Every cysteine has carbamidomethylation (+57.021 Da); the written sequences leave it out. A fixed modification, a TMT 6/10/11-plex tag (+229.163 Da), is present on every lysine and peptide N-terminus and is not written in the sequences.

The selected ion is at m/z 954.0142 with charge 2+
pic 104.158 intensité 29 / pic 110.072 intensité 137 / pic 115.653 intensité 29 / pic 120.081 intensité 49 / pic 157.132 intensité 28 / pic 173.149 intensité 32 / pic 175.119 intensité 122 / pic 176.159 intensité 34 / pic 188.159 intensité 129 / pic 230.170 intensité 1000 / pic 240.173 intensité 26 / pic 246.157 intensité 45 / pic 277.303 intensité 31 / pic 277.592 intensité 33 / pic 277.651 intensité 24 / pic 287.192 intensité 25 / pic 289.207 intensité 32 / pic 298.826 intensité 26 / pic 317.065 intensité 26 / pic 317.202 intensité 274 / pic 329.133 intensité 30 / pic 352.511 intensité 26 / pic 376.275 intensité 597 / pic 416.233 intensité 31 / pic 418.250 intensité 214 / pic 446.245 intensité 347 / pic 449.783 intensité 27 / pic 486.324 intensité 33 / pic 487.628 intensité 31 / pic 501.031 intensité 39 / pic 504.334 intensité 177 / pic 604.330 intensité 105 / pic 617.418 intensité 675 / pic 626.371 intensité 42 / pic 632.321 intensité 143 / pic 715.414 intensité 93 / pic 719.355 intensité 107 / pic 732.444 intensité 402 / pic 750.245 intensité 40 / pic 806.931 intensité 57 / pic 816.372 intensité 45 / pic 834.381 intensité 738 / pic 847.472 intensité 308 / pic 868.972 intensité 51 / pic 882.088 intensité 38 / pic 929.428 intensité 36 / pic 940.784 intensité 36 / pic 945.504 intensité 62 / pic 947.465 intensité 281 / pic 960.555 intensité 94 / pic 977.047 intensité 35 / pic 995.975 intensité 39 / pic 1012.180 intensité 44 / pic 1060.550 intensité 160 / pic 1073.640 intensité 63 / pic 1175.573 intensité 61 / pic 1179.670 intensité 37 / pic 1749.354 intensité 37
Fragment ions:
| m/z | ion |
|---|---|
| 230.170 | tag ion |
| 289.207 | a1 |
| 317.202 | b1 |
| 376.275 | y1 |
| 418.250 | a2 |
| 446.245 | b2 |
| 486.324 | y2-H2O |
| 504.334 | y2 |
| 604.330 | a3 |
| 617.418 | y3 |
| 632.321 | b3 |
| 715.414 | y4-NH3 |
| 719.355 | b4 |
| 732.444 | y4 |
| 816.372 | b5-H2O |
| 834.381 | b5 |
| 847.472 | y5 |
| 945.504 | p-NH3^2+ |
| 947.465 | b6 |
| 960.555 | y6 |
| 1060.550 | b7 |
| 1073.640 | y7 |
| 1175.573 | b8 |
Suggested sequence: SEWSDLLN(deam)DLQK - high, 99%
Formula: C79[13C]8H137N17[15N]2O28; Precursor error: +2.6 ppm; Taxon: Mus musculus

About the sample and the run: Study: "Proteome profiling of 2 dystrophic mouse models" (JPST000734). Sample organism: Mus musculus. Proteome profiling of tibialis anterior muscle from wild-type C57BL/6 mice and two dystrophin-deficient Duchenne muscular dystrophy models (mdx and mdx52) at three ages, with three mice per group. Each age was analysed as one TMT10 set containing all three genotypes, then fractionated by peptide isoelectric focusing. Conditions of this sample: strain: C57BL/6 background; material: tibialis anterior muscle; health: mixed: healthy and Duchenne muscular dystrophy models; multiplexed genotypes: wild type, mdx, mdx52 (3 mice each); fraction: IEF fraction 02. Enzyme used for proteolysis: trypsin. The fragmentation method was HCD, and the measurements were made on Q Exactive.